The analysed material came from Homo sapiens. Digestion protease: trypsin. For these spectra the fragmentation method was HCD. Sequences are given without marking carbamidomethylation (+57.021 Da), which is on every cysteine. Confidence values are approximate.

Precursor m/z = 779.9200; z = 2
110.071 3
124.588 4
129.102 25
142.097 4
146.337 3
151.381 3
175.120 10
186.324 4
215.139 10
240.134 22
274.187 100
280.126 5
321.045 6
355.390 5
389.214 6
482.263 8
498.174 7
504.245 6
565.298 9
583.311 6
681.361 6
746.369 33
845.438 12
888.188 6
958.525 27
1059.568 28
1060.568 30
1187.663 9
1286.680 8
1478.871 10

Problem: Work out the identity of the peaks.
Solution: y1 (175.120), a2 (215.139), y2 (274.187), y3 (389.214), b4-H2O (482.263), y4 (504.245), b5-H2O (583.311), y6 (746.369), y7 (845.438), y8 (958.525), y9 (1059.568), y9 isotope (1060.568), y10 (1187.663)

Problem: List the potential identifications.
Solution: ELEKTLVIEDDVR
Chance of being right: 0.99
Close rivals: none

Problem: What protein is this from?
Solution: Procollagen galactosyltransferase 2 (COLGALT2, Q8IYK4), residues 428 to 440.

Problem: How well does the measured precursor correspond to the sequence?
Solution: theoretical_mz=779.9198; error=+0.3 ppm.

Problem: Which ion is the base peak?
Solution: m/z 274.187: y2, the last 2 residues (VR), charge 1+.